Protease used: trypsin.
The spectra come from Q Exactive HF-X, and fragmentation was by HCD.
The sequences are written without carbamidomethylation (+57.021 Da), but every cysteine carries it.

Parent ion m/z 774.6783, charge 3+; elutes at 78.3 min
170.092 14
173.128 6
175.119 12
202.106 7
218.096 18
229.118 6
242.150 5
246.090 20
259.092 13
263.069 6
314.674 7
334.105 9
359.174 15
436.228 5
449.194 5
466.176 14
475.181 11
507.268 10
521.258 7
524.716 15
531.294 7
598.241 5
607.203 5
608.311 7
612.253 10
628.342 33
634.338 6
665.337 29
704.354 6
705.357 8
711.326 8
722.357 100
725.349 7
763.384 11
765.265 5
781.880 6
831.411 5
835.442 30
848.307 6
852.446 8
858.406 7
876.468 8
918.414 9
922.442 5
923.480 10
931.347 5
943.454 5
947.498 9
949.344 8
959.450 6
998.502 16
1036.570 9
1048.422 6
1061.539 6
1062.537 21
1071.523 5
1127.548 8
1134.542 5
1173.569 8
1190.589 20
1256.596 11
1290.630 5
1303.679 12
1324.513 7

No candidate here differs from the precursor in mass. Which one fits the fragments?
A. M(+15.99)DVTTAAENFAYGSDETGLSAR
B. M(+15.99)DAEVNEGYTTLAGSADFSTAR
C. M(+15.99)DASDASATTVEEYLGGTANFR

C. Matches (b and y ions) = 2 for A, 3 for B and 16 for C.

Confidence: near certain
Fragment assignments: 175.119 = y1 | 229.118 = int VE | 259.092 = int EE | 263.069 = b2 | 334.105 = b3 | 436.228 = y3 | 507.268 = y4 | 607.203 = b6 | 608.311 = y5 | 665.337 = y6 | 704.354 = y7-18 | 722.357 = y7 | 765.265 = b8 | 835.442 = y8 | 848.307 = b9-18 | 858.406 = y16^2 | 949.344 = b10-18 | 998.502 = y9 | 1048.422 = b11-18 | 1127.548 = y10 | 1256.596 = y11 | 1324.513 = b13